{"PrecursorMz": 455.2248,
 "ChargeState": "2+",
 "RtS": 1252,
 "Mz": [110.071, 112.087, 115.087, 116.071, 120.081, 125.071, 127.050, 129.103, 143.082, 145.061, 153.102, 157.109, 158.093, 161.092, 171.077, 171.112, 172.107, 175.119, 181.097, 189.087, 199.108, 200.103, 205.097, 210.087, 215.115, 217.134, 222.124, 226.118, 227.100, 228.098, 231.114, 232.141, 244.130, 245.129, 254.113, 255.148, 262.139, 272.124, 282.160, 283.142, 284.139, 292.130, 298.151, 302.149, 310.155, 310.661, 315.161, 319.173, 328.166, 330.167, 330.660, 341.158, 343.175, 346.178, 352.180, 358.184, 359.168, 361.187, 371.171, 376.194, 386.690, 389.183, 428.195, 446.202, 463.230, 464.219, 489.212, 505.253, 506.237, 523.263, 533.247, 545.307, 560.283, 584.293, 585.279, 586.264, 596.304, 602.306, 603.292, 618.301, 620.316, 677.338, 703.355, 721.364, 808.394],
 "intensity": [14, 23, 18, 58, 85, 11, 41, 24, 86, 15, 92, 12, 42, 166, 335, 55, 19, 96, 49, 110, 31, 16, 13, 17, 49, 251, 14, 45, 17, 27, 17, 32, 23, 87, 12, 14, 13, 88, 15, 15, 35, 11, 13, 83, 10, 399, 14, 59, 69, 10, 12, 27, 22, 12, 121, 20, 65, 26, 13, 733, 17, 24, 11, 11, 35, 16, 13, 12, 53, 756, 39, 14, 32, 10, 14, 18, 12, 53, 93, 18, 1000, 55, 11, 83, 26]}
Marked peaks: 112.087 imm(R-NH3) | 120.081 imm(F) | 127.050 int. GS-H2O | 145.061 int. GS | 157.109 y1-H2O | 158.093 y1-NH3 | 161.092 a2 | 171.077 b2-H2O | 171.112 int. TP-CO | 175.119 y1 | 181.097 int. TP-H2O | 189.087 b2 | 199.108 int. TP | 205.097 int. FG | 215.115 y2-NH3 | 217.134 int. PF-CO | 232.141 y2 | 245.129 int. PF | 272.124 b3-H2O | 292.130 int. FGS | 302.149 y3-NH3 | 310.661 y6^2 | 319.173 y3 | 328.166 int. TPF-H2O | 346.178 int. TPF | 352.180 y7-H2O^2 | 358.184 y4-H2O | 359.168 y4-NH3 | 361.187 y7^2 | 376.194 y4 | 389.183 int. PFGS | 446.202 int. PFGSG | 505.253 y5-H2O | 506.237 y5-NH3 | 523.263 y5 | 602.306 y6-H2O | 603.292 y6-NH3 | 620.316 y6 | 703.355 y7-H2O | 721.364 y7 | 808.394 y8
Top hit: TSTPFGSGR
Chance of being right: 0.99
PTMs: none
Chemical formula: C38H60N12O14
Theoretical neutral mass: 908.4352 Da
Share of listed intensity explained: 84%
Backbone bonds with an ion: 8 of 8
Observed mass: 908.435 Da
Stretches of unproven order: none

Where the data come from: Recorded for this sample: run type: standard. Method used for fragmentation: HCD. The peptides are synthetic standards.